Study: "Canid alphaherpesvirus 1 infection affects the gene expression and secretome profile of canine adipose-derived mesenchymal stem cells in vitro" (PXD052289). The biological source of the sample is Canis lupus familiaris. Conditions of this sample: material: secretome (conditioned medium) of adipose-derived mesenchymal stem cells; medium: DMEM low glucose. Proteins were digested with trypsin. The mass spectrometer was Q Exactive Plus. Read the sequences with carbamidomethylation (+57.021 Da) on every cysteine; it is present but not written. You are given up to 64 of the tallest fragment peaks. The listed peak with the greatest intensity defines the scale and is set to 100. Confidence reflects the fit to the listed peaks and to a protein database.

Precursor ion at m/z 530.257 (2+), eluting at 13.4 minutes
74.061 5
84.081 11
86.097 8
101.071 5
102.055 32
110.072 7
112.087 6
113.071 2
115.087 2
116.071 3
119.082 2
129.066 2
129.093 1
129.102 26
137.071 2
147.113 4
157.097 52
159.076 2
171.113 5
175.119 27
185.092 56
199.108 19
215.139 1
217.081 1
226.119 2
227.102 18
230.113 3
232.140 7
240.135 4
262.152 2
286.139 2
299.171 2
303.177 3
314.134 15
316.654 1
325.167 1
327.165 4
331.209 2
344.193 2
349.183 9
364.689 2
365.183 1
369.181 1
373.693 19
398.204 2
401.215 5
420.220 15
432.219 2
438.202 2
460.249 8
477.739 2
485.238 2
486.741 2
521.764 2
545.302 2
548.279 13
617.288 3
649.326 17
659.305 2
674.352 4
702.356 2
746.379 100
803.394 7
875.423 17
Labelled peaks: 175.12 [y1 +R], 262.15 [y2 +S], 349.18 [y3 +S], 420.22 [y4 +A], 548.28 [y5 +Q], 649.33 [y6 +T], 325.17 [y6^2+], 746.38 [y7 +P], 373.69 [y7^2+], 875.42 [y8 +E], 486.74 [y9^2+ +P], 185.09 [b2 +SP], 314.13 [b3 +E], 316.65 [y6-17^2+], 364.69 [y7-18^2+], 365.18 [y7-17^2+], 477.74 [y9-18^2+], 157.10 [a2], 286.14 [a3], 159.08 [int(AS)], 171.11 [int(PT-28)], 199.11 [int(PT)], 227.10 [int(PE)], 230.11 [int(TQ)], 327.17 [int(PTQ)], 398.20 [int(PTQA)], 485.24 [int(PTQAS)], 74.06 [imm T], 101.07 [imm Q], 102.06 [imm E], 112.09 [imm R-17]
Potential peptides:
1) SPEPTQASSR (99%)
Theoretical neutral mass: 1058.4993 Da | Bonds covered: 9 of 9 | Measured neutral mass: 1058.499 Da | Residues whose order the peaks leave open: none